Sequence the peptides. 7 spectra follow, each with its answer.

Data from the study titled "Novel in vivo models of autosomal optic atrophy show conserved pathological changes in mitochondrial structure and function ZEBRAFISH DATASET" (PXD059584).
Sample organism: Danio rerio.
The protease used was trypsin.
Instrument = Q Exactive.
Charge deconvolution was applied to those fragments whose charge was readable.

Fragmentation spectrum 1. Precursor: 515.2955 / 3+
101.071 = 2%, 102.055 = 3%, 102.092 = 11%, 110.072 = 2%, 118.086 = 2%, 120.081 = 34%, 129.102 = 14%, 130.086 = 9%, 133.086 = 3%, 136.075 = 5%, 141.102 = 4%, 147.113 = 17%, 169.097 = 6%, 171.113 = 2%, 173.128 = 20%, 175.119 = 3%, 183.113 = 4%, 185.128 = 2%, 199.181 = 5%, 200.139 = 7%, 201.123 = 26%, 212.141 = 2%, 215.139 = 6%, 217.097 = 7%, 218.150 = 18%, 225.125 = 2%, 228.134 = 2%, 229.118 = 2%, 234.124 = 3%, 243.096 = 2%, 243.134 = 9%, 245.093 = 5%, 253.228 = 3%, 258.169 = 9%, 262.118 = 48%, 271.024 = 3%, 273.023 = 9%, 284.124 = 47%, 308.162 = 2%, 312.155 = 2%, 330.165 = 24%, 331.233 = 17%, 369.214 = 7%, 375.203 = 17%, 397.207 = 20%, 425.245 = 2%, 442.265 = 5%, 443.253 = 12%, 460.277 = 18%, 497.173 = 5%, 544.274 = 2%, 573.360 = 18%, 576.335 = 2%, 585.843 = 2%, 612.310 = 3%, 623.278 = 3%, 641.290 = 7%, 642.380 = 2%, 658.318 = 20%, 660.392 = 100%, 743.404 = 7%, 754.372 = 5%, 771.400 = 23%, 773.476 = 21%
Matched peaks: 147.113 = y1; 218.150 = y2; 331.233 = y3; 460.277 = y4; 573.360 = y5; 660.392 = y6; 773.476 = y7; 262.118 = b2; 375.203 = b3; 658.318 = b6; 771.400 = b7; 129.102 = y1-H2O; 130.086 = y1-NH3; 200.139 = y2-H2O; 201.123 = y2-NH3; 442.265 = y4-H2O; 443.253 = y4-NH3; 642.380 = y6-H2O; 576.335 = y11-H2O^2+; 245.093 = b2-NH3; 641.290 = b6-NH3; 754.372 = b7-NH3; 234.124 = a2; 743.404 = a7; 141.102 = int(PA-CO); 169.097 = int(PA); 185.128 = int(LA); 215.139 = int(LE-CO); 225.125 = int(LE-H2O); 228.134 = int(NL); 229.118 = int(DL); 243.134 = int(LE); 284.124 = int(PAD); 312.155 = int(SLE-H2O); 330.165 = int(SLE); 397.207 = int(LPAD); 102.055 = immonium E; 120.081 = immonium F
Top candidate: FNLPADLLSLELAK, probability 0.99
Mass error: -0.7 ppm
Species: Danio rerio

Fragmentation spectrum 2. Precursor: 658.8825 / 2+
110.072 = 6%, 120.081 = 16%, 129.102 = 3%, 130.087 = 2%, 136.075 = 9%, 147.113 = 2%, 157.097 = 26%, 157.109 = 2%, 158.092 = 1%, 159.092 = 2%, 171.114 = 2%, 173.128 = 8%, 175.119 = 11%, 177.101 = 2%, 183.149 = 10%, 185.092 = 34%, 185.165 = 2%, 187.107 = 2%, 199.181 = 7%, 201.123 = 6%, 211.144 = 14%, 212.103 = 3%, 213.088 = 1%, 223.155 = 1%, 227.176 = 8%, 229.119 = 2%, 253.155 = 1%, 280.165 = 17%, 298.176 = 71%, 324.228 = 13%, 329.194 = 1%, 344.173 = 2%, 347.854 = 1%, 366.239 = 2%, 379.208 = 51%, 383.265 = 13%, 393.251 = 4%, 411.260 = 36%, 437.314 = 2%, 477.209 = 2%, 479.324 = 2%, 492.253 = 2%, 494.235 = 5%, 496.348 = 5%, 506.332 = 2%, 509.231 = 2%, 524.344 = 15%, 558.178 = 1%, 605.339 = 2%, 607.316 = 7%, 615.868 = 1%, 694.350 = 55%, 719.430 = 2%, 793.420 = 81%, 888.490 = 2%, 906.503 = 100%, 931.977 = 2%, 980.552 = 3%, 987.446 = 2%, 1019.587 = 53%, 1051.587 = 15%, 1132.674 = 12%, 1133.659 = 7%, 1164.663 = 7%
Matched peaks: 175.119 = y1; 379.208 = y3; 494.235 = y4; 607.316 = y5; 694.350 = y6; 793.420 = y7; 906.503 = y8; 1019.587 = y9; 1132.674 = y10; 185.092 = b2; 298.176 = b3; 411.260 = b4; 524.344 = b5; 157.109 = y1-H2O; 158.092 = y1-NH3; 477.209 = y4-NH3; 888.490 = y8-H2O; 280.165 = b3-H2O; 393.251 = b4-H2O; 506.332 = b5-H2O; 157.097 = a2; 383.265 = a4; 496.348 = a5; 173.128 = int(SL-CO); 183.149 = int(PL-CO); 187.107 = int(VS); 199.181 = int(LL-CO); 201.123 = int(SL); 211.144 = int(PL); 227.176 = int(LL); 229.119 = int(LD); 324.228 = int(PLL); 437.314 = int(PLLL); 120.081 = immonium F
Top candidate: SPLLLVSLDGFR, probability 0.99
Mass error: +0.3 ppm
Species: Danio rerio

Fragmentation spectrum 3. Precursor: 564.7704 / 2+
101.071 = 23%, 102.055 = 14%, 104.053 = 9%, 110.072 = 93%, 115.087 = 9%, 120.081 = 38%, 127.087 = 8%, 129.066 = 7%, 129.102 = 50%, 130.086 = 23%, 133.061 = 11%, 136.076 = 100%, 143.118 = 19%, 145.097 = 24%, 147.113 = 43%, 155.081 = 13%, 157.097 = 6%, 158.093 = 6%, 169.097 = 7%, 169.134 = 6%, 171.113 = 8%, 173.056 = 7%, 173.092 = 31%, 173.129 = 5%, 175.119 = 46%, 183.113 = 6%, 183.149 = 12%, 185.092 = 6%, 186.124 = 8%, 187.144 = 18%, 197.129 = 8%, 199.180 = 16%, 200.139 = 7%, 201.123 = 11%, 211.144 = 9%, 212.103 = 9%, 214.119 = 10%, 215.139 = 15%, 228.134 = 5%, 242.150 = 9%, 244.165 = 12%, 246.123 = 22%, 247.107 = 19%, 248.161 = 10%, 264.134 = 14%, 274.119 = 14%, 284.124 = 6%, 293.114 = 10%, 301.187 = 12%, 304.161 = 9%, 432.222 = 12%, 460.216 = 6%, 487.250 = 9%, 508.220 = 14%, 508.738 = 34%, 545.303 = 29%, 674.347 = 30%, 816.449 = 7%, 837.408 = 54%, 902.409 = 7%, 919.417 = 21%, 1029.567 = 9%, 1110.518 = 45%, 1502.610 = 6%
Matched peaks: 175.119 = y1; 304.161 = y2; 432.222 = y3; 545.303 = y4; 674.347 = y5; 837.408 = y6; 158.093 = y1-NH3; 274.119 = b2-H2O; 101.071 = a1; 264.134 = a2; 102.055 = immonium E; 136.076 = immonium Y
Top candidate: QYYELQER, probability 0.99
Mass error: +1.3 ppm
Species: Danio rerio

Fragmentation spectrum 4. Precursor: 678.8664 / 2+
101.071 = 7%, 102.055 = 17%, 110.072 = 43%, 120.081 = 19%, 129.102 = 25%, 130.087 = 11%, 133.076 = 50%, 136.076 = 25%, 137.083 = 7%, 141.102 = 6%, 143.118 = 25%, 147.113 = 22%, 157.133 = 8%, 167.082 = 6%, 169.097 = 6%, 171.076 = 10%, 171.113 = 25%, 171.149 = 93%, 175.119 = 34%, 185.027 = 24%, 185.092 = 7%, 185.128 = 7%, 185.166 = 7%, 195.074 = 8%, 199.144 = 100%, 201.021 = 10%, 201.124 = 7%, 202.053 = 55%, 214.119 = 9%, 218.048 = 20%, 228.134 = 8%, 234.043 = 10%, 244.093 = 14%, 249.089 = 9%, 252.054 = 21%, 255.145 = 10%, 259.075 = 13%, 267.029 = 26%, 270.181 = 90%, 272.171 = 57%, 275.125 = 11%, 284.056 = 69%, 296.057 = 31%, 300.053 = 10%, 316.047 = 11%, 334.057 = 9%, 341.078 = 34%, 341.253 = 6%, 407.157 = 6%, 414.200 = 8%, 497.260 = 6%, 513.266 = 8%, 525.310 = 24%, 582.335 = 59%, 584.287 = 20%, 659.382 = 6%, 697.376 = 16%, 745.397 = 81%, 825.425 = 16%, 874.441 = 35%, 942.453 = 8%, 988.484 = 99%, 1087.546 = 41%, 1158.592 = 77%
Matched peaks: 175.119 = y1; 272.171 = y2; 525.310 = y5; 582.335 = y6; 745.397 = y7; 874.441 = y8; 988.484 = y9; 1087.546 = y10; 1158.592 = y11; 199.144 = b2; 270.181 = b3; 255.145 = y2-NH3; 171.149 = a2; 143.118 = int(VA-CO); 171.113 = int(VA); 214.119 = int(VN); 244.093 = int(NE); 407.157 = int(NEY); 414.200 = int(AVNE); 102.055 = immonium E; 136.076 = immonium Y
Top candidate: VVAVNEYGPGVPR, probability 0.99
Mass error: -1.1 ppm
Species: Danio rerio

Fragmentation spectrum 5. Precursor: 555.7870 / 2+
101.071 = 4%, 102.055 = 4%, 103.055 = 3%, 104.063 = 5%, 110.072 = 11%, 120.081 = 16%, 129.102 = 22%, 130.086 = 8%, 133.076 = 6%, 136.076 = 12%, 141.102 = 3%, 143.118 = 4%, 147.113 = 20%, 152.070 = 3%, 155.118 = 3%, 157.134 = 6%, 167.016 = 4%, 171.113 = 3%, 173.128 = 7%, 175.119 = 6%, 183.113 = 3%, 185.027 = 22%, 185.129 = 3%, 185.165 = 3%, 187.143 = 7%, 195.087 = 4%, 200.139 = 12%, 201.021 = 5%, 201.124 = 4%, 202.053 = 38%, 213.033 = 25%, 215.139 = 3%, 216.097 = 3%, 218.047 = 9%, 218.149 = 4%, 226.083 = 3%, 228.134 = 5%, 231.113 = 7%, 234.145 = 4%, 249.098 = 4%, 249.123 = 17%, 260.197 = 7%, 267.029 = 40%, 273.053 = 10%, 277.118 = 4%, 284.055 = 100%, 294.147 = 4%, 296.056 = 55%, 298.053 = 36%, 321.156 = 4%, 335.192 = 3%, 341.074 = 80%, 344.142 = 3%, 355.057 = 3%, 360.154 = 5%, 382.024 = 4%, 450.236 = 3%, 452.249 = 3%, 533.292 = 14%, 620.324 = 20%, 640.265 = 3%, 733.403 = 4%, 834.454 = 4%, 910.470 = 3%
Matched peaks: 147.113 = y1; 335.192 = y3; 533.292 = y5; 620.324 = y6; 733.403 = y7; 834.454 = y8; 277.118 = b2; 129.102 = y1-H2O; 130.086 = y1-NH3; 360.154 = b3-H2O; 102.055 = a1; 249.123 = a2; 120.081 = immonium F
Top candidate: EFTLSPTSTK, probability 0.99
Mass error: -0.9 ppm
Species: Danio rerio

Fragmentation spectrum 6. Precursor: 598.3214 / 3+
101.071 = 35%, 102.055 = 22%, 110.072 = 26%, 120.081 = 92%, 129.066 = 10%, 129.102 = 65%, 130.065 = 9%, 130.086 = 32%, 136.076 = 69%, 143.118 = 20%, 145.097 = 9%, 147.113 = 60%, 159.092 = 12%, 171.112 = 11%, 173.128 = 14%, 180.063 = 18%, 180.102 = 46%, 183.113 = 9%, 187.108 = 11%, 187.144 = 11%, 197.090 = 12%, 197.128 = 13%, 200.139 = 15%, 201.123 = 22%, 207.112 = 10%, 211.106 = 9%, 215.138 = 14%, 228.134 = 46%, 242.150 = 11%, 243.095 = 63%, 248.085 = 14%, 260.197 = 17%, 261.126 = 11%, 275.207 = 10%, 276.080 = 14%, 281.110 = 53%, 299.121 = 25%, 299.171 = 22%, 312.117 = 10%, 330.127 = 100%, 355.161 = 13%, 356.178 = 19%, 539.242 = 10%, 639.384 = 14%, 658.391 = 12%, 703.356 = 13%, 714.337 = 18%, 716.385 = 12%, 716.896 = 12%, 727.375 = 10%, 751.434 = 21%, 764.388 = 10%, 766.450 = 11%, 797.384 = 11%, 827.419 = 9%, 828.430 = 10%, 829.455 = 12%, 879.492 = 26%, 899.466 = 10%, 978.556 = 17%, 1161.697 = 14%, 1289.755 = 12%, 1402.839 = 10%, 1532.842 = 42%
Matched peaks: 147.113 = y1; 275.207 = y2; 751.434 = y6; 879.492 = y7; 978.556 = y8; 1532.842 = y13; 261.126 = b2; 129.102 = y1-H2O; 130.086 = y1-NH3; 197.128 = b2-CH4SO; 797.384 = b7-H2O; 355.161 = int(PEQ); 101.071 = immonium Q; 102.055 = immonium E; 136.076 = immonium Y
Top candidate: LM(ox)TPEQVVQYIAEKK, probability 0.99
Mass error: -0.9 ppm
Species: Danio rerio

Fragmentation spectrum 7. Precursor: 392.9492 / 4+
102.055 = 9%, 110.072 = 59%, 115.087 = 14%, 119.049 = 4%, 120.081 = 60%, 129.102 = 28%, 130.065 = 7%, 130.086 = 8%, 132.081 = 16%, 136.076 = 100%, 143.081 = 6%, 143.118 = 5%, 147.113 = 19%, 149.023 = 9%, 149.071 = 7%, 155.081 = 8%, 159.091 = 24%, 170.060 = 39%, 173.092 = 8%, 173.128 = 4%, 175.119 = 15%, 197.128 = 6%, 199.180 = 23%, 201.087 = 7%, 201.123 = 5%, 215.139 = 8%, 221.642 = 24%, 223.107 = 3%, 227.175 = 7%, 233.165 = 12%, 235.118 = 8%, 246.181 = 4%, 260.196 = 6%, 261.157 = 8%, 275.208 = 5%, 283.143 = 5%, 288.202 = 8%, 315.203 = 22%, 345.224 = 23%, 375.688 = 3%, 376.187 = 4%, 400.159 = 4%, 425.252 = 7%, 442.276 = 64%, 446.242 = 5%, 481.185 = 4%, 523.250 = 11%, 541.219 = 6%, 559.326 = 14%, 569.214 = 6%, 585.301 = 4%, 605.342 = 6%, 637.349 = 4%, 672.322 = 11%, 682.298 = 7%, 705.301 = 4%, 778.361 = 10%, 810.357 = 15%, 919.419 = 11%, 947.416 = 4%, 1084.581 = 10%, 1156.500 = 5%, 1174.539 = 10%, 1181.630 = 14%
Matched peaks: 175.119 = y1; 288.202 = y2; 345.224 = y3; 442.276 = y4; 221.642 = y4^2+; 605.342 = y5; 425.252 = y4-NH3; 810.357 = b6-NH3; 947.416 = b7-NH3; 155.081 = int(PG); 400.159 = int(FDH); 110.072 = immonium H; 120.081 = immonium F; 136.076 = immonium Y; 159.091 = immonium W
Top candidate: WFDHIQHYPGIR, probability 0.90
Mass error: -0.5 ppm
Species: Danio rerio